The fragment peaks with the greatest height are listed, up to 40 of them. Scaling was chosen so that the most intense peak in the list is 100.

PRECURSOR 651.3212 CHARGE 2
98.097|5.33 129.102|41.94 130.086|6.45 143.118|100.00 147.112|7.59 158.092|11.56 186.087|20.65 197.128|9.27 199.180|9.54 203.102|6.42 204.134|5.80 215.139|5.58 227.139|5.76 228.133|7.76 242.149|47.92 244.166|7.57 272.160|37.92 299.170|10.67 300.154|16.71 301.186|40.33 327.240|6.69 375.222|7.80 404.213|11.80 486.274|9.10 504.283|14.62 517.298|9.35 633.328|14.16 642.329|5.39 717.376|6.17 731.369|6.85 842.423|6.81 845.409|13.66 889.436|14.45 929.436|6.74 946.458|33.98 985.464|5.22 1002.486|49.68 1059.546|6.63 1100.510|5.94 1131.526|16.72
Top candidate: [Carbamidomethyl]-LEGNNAELGAEK
Confidence: 0.80
Also possible: none close
Precursor neutral mass: 1300.628 Da
Explained peaks:
129.102 → y1-H2O
130.086 → y1-NH3
143.118 → a1
147.112 → y1
158.092 → int NA-CO
186.087 → int NA
242.149 → int LGA
272.160 → a2
300.154 → b2
404.213 → y4
517.298 → y5
717.376 → y7
985.464 → y10-NH3
1002.486 → y10
1131.526 → y11

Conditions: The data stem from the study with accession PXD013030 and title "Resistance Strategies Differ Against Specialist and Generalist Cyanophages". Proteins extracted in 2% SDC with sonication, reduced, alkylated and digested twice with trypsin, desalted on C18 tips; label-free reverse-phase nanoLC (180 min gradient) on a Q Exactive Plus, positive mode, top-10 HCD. Experimental condition: organism: Synechococcus; treatment: cyanophage infection. Digestion was done with trypsin. Ion dissociation was performed by HCD.